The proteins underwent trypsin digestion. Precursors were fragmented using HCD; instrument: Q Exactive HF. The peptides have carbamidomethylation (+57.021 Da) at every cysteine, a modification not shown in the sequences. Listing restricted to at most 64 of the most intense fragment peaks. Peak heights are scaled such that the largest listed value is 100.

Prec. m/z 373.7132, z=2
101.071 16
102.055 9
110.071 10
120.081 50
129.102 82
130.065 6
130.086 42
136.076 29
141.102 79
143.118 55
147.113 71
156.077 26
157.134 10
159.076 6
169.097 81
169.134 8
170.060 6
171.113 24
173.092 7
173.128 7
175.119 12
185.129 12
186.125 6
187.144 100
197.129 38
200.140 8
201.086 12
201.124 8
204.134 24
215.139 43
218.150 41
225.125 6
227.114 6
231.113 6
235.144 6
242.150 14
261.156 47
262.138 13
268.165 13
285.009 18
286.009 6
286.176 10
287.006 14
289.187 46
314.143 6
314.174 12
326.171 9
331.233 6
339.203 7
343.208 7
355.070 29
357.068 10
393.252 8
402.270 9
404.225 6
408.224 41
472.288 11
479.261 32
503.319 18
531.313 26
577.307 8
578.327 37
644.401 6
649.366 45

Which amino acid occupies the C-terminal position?
K, that is, lysine.

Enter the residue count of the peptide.
8 residues long.

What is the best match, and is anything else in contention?
PAVAFGGK (near certain)

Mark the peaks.
- 147.113: y1
- 204.134: y2
- 261.156: y3
- 408.224: y4
- 479.261: y5
- 578.327: y6
- 649.366: y7
- 169.097: b2
- 268.165: b3
- 339.203: b4
- 129.102: y1-H2O
- 130.086: y1-NH3
- 186.125: y2-H2O
- 141.102: a2
- 242.150: int(AVA)
- 120.081: F immonium